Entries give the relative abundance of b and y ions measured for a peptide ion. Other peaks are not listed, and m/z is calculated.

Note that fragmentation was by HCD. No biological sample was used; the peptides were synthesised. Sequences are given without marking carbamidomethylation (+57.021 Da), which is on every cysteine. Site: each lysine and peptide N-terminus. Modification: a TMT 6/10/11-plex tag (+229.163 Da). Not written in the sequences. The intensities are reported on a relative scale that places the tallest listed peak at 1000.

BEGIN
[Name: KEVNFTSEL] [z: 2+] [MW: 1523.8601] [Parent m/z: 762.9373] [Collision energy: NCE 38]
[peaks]
(465.295, 1000) = b4 2+
(538.829, 690) = b5 2+
(589.353, 650) = b6 2+
(632.869, 380) = b7 2+
(697.390, 290) = b8 2+
(929.582, 150) = b4
(716.471, 120) = b2
(587.428, 100) = b1
(815.539, 60) = b3
(1076.651, 60) = b5
(132.102, 50) = y1
(261.145, 30) = y2
(348.177, 30) = y3
(1177.698, 30) = b6
(449.224, 10) = y4
(1264.730, 10) = b7
END

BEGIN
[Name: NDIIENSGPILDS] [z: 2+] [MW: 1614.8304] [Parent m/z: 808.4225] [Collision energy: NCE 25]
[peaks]
(1072.547, 1000) = b8
(685.408, 480) = b4
(814.451, 410) = b5
(1015.526, 300) = b7
(928.494, 280) = b6
(1282.684, 280) = b10
(572.324, 180) = b3
(544.298, 170) = y5
(334.161, 120) = y3
(601.319, 110) = y6
(802.394, 70) = y8
(221.077, 60) = y2
(459.240, 50) = b2
(688.351, 50) = y7
END

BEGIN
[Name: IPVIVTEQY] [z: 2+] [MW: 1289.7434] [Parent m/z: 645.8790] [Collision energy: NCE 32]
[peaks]
(652.460, 1000) = b4
(751.528, 660) = b5
(539.375, 420) = b3
(343.254, 320) = b1
(852.576, 250) = b6
(981.618, 230) = b7
(310.140, 100) = y2
(182.081, 90) = y1
(1109.677, 30) = b8
(440.307, 20) = b2
END

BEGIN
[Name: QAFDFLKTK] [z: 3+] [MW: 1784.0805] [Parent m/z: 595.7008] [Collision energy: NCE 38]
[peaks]
(547.871, 1000) = y5 2+
(358.229, 586) = b1
(691.361, 517) = b4
(714.437, 362) = y8 2+
(477.323, 293) = y2
(376.276, 276) = y1
(429.266, 259) = b2
(417.794, 138) = y3 2+
(678.918, 138) = y7 2+
(605.384, 121) = y6 2+
(654.889, 121) = b7 2+
(576.334, 103) = b3
(120.081, 86) = F immonium
(474.336, 86) = y4 2+
(838.430, 86) = b5
(834.581, 69) = y3
(951.514, 69) = b6
(705.413, 52) = b8 2+
(947.665, 17) = y4
(1094.734, 17) = y5
END

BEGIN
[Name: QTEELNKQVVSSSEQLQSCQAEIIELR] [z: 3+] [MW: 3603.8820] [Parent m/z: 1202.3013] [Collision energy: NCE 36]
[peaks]
(715.406, 1000) = b8 2+
(764.940, 870) = b9 2+
(814.475, 770) = b10 2+
(288.203, 630) = y2
(1073.573, 580) = b15 2+
(1218.615, 560) = y10
(175.119, 450) = y1
(1346.673, 440) = y11
(358.229, 410) = b1
(1009.544, 400) = b14 2+
(651.377, 350) = b7 2+
(717.362, 350) = b4
(1130.115, 310) = b16 2+
(1194.145, 310) = b17 2+
(1131.583, 290) = y9
(643.414, 260) = y5
(843.493, 260) = y7
(857.991, 260) = b11 2+
(530.330, 210) = y4
(901.507, 210) = b12 2+
(1459.757, 210) = y12
(417.246, 200) = y3
(588.319, 200) = b3
(944.489, 190) = b6
(971.552, 180) = y8
(772.456, 160) = y6
(830.446, 140) = b5
(459.276, 130) = b2
(1587.816, 120) = y13
(945.023, 110) = b13 2+
(1715.892, 80) = b26 2+
(1716.859, 80) = y14
(1803.891, 80) = y15
(1301.747, 70) = b7
(1444.771, 70) = y23 2+
(1977.955, 60) = y17
END

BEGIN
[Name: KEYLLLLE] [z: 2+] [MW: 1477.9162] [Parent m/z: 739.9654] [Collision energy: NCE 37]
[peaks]
(553.355, 1000) = b5 2+
(496.813, 820) = b4 2+
(609.897, 330) = b6 2+
(261.145, 90) = y2
(992.618, 50) = b4
(1105.702, 50) = b5
(148.060, 40) = y1
(666.439, 30) = b7 2+
(879.534, 30) = b3
(587.428, 20) = b1
(716.471, 20) = b2
(1218.786, 10) = b6
END

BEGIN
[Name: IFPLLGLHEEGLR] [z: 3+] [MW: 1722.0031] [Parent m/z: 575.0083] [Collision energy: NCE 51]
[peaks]
(490.323, 1000) = b2
(343.254, 760) = b1
(175.119, 230) = y1
(700.460, 160) = b4
(345.224, 150) = y3
(603.310, 150) = y5
(474.267, 130) = y4
(587.375, 90) = b3
(740.369, 60) = y6
(370.688, 40) = y6 2+
(870.565, 40) = b6
(910.474, 40) = y8
(813.544, 30) = b5
(288.203, 20) = y2
(1023.558, 20) = y9
(853.453, 10) = y7
END

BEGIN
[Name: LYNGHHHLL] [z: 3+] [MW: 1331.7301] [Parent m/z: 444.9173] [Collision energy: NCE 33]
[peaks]
(476.254, 1000) = b6 2+
(544.783, 790) = b7 2+
(814.441, 650) = b5
(677.382, 350) = b4
(343.254, 340) = b1
(506.318, 310) = b2
(951.500, 250) = b6
(245.186, 210) = y2
(620.361, 170) = b3
(132.102, 160) = y1
(407.724, 160) = b5 2+
(382.245, 150) = y3
(519.304, 110) = y4
(601.325, 80) = b8 2+
(328.685, 40) = y5 2+
(357.196, 30) = y6 2+
(495.749, 20) = y8 2+
(656.363, 20) = y5
(713.384, 20) = y6
(260.156, 10) = y4 2+
END

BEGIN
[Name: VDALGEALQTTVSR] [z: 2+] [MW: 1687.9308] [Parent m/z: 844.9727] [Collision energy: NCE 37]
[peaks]
(444.266, 1000) = b2
(885.488, 510) = b7
(1245.680, 510) = y12
(515.303, 430) = b3
(814.451, 410) = b6
(329.239, 340) = b1
(1061.559, 340) = y10
(1360.707, 320) = y13
(175.119, 310) = y1
(628.387, 310) = b4
(875.495, 270) = y8
(998.572, 260) = b8
(685.408, 170) = b5
(1174.643, 170) = y11
(262.151, 90) = y2
(1126.631, 90) = b9
(462.267, 80) = y4
(563.315, 80) = y5
(804.457, 80) = y7
(361.219, 70) = y3
(691.373, 70) = y6
(1004.537, 60) = y9
(1227.678, 60) = b10
(1328.726, 20) = b11
END

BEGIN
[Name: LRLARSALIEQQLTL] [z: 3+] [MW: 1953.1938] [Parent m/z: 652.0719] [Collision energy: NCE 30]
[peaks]
(804.991, 1000) = b12 2+
(233.150, 513) = y2
(861.533, 436) = b13 2+
(740.962, 410) = b11 2+
(676.932, 205) = b10 2+
(132.102, 128) = y1
(912.057, 77) = b14 2+
(612.411, 51) = b9 2+
END

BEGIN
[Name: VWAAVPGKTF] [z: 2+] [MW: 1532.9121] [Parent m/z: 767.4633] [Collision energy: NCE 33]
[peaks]
(778.466, 1000) = y5
(756.461, 500) = b5
(329.239, 470) = b1
(657.392, 350) = b4
(586.355, 200) = b3
(515.318, 180) = b2
(1205.688, 180) = y9
(877.534, 120) = y6
(948.572, 120) = y7
(1019.609, 120) = y8
(634.400, 110) = b8 2+
(684.924, 90) = b9 2+
(681.413, 30) = y4
(624.392, 20) = y3
(389.737, 10) = y5 2+
END

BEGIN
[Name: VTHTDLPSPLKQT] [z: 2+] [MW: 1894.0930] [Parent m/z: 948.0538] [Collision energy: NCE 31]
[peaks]
(783.420, 1000) = b5
(999.604, 740) = y7
(896.504, 490) = b6
(888.525, 450) = b12 2+
(1112.688, 430) = y8
(329.239, 420) = b1
(824.495, 410) = b11 2+
(815.519, 360) = y5
(430.286, 330) = b2
(567.345, 250) = b3
(1328.762, 160) = y10
(605.382, 140) = y3
(668.393, 130) = b4
(783.938, 130) = y12 2+
(1227.715, 130) = y9
(1566.869, 100) = y12
(1465.821, 90) = y11
(902.551, 80) = y6
(1080.589, 80) = b8
(733.414, 60) = y11 2+
(993.557, 40) = b7
(1290.725, 40) = b10
(718.466, 20) = y4
(500.305, 10) = y7 2+
END